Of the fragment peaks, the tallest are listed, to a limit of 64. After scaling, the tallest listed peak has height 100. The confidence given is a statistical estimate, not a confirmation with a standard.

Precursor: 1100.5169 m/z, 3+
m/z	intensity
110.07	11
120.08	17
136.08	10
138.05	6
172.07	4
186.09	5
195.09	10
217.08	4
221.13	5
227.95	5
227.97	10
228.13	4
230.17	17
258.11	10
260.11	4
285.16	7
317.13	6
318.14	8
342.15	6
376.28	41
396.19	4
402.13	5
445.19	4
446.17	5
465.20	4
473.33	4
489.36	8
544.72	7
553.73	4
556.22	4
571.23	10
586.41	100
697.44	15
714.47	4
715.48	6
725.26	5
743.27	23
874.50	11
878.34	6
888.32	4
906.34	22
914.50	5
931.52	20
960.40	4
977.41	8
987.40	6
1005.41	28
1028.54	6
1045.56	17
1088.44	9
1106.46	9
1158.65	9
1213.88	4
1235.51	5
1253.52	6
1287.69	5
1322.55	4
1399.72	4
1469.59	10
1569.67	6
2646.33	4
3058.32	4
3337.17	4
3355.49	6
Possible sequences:
- HGFNDGDYVTFSEVQGMQELNGC(cam)QPLK(tmt) 99%
PTMs: carbamidomethylation on C23 and a TMT 6/10/11-plex tag on K27 | Elemental formula: C140[13C]4H216N37[15N]O47S2 | Matched intensity: 86% | Cleavages seen: 18 of 26 | Stretches of unproven order: H1-G2, N4-D5, G6-D7, S12-E13, V14-Q18
Fragment assignments: 110.07 -> immonium H; 120.08 -> immonium F; 136.08 -> immonium Y; 172.07 -> int(NG); 186.09 -> int(QG); 195.09 -> b2; 217.08 -> int(SE); 228.13 -> int(VQ); 230.17 -> cleaved tag; 258.11 -> int(QE); 260.11 -> int(MQ); 285.16 -> int(VQG); 317.13 -> int(QGM); 342.15 -> b3; 376.28 -> y1; 402.13 -> int(NDGD); 445.19 -> int(QGMQ); 446.17 -> int(GMQE); 465.20 -> int(TFSE); 489.36 -> y2; 544.72 -> b10-H2O++; 553.73 -> b10++; 571.23 -> b5; 586.41 -> y3; 697.44 -> y4-NH3; 714.47 -> y4; 725.26 -> b7-H2O; 743.27 -> b7; 874.50 -> y5; 878.34 -> a8; 888.32 -> b8-H2O; 906.34 -> b8; 914.50 -> y6-NH3; 931.52 -> y6; 977.41 -> a9; 987.40 -> b9-H2O; 1005.41 -> b9; 1028.54 -> y7-NH3; 1045.56 -> y7; 1088.44 -> b10-H2O; 1106.46 -> b10; 1158.65 -> y8; 1235.51 -> b11-H2O; 1253.52 -> b11; 1287.69 -> y9; 1322.55 -> b12-H2O; 1469.59 -> b13

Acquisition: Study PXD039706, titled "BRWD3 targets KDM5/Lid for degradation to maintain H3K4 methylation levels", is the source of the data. Organism of origin: Drosophila melanogaster. The sample: material: embryos; time: 18-24 h after egg laying; extract: anti-HA immunoprecipitation; mixed conditions: BRWD3-HA IP and Oregon-R control IP, 3 replicates each. Proteins were cut into peptides with trypsin. The spectra come from Orbitrap Fusion, and fragmentation was by HCD.